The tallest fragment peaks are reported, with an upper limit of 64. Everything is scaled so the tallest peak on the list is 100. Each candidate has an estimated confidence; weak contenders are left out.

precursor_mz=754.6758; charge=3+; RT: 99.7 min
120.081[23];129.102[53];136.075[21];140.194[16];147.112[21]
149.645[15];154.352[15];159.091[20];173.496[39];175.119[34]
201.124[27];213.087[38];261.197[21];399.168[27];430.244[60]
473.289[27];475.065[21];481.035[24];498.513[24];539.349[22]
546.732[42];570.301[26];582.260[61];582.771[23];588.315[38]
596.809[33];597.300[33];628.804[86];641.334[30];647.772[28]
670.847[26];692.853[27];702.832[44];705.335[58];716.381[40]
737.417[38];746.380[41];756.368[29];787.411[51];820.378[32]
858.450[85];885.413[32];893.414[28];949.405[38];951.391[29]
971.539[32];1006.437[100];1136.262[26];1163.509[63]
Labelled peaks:
ion	m/z
y1 +R	175.119
y4 +PSA	430.244
y7 +GAM[Oxidation]	705.335
y8 +D	820.378
y9 +E	949.405
y12^2 +PPL	628.804
b2 +[Formyl]-SP	213.087
b3 +W	399.168
b8	1006.437
y7-64	641.334
y8-64	756.368
y9-64	885.413
imm(Y)	136.075
imm(W)	159.091
Suggested sequence: [Formyl]-SPWSNKYDPPLEDGAM[Oxidation]PSAR
Reliability: long shot, 30%
Other possibilities: S[Formyl]PWSNKYDPPLEDGAM[Oxidation]PSAR [long shot, 10%]; other [toss-up, 60%]
Positional isomers that this scan does not fully resolve.

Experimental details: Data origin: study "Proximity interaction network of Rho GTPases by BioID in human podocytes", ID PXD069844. The sample under study is from Homo sapiens. Sample conditions: material: immortalized podocytes, streptavidin pulldown; treatment: BioID bait Cdc42; genotype: wild type. Peptides were produced with trypsin as the protease. Analysis was carried out on Orbitrap Fusion.